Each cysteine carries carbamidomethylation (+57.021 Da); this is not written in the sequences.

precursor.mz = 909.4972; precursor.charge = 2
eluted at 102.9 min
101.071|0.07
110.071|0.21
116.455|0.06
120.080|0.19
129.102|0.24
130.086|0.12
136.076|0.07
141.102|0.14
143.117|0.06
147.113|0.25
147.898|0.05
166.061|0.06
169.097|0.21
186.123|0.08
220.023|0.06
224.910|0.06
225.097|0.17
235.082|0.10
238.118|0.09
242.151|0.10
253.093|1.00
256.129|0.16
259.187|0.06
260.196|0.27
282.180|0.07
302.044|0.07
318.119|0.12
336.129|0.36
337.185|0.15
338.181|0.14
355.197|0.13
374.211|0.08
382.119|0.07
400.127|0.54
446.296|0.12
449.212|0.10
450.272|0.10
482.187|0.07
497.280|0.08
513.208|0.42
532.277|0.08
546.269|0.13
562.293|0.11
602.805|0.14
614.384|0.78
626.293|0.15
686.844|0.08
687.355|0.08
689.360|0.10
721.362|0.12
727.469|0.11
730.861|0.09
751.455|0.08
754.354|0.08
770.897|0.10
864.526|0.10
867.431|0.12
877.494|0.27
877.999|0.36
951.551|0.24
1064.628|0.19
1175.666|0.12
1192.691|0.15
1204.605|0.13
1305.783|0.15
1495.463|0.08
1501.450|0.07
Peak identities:
- y1, 147.113
- y2, 260.196
- y4, 446.296
- y6, 614.384
- y7, 727.469
- y8, 864.526
- y9, 951.551
- y10, 1064.628
- y11, 1192.691
- y12, 1305.783
- b2, 253.093
- b3, 400.127
- b4, 513.208
- b5, 626.293
- b6, 754.354
- b7, 867.431
- b9²⁺, 546.269
- b10, 1204.605
- b10²⁺, 602.805
- b12²⁺, 686.844
- y1-H2O, 129.102
- y1-NH3, 130.086
- y11-NH3, 1175.666
- b2-H2O, 235.082
- b3-CH4SO, 336.129
- b3-H2O, 382.119
- b4-CH4SO, 449.212
- b5-CH4SO, 562.293
- b13-H2O²⁺, 721.362
- b14-H2O²⁺, 770.897
- a2, 225.097
- p-CH4SO²⁺, 877.494
- int(PA-CO), 141.102
- int(PA), 169.097
- int(PAS-H2O), 238.118
- int(LQ), 242.151
- int(PAS), 256.129
- int(LPA), 282.180
- int(LSH), 338.181
- int(PASV), 355.197
- int(M[Oxidation]LL), 374.211
- immonium Q, 101.071
- immonium H, 110.071
- p-CH4SO²⁺ M+1, 877.999
Peptide matches: {"DHM[Oxidation]LLQLSHLPASVLK": "99%"}
Modifications: oxidation on M3; Molecular formula: C81H136N22O23S; Monoisotopic mass: 1816.9869 Da; Error: -3.9 ppm; Cleavages seen: 12 of 15; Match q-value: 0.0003; Protein: Succinate dehydrogenase [ubiquinone] flavoprotein subunit, mitochondrial (DASC09_063460, A0AAV5QX09); Protein positions: 359-374; Measured neutral mass: 1816.980 Da

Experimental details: Species: Saccharomycopsis capsularis. Experimental condition: strain: CBS7262; material: cells; time: vegetative growth, 3 days; medium: YPD agar. Proteolytic enzyme: trypsin. For these measurements the instrument was Q Exactive and fragmentation was done by HCD.